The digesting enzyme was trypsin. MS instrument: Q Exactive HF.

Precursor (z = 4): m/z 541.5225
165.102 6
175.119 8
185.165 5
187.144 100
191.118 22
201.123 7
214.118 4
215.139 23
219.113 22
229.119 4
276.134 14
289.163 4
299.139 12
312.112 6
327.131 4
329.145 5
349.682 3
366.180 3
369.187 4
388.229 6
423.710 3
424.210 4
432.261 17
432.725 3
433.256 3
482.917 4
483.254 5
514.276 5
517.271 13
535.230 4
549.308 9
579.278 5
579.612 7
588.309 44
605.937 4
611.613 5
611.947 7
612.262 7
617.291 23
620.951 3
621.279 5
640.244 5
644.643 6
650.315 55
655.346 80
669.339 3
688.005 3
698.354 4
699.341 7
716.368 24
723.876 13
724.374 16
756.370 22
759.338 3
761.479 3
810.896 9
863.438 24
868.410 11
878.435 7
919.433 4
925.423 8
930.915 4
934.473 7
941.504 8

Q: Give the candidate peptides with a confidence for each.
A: TLVNDC(pam)HPDRPPSLDSGLR, probability 99%

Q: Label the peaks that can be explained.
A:
a2 187.144
y12 2+ 655.346
y17 3+ 650.315
b2 215.139
y16 3+ 617.291
y4 432.261
y13 2+ iso1 724.374
y13 2+ 723.876
y15 2+ 868.410
y14 2+ 810.896
y10 2+ 549.308
y1 175.119
y16 2+ 925.423
y9 941.504
int(SL) 201.123
y15 3+ iso1 579.612
int(C(pam)H) 312.112
y15 3+ 579.278
int(VND) 329.145
y13 3+ iso1 483.254
int(LD) 229.119
int(PDR) 369.187
y13 3+ 482.917
int(VN) 214.118
y18 3+ 688.005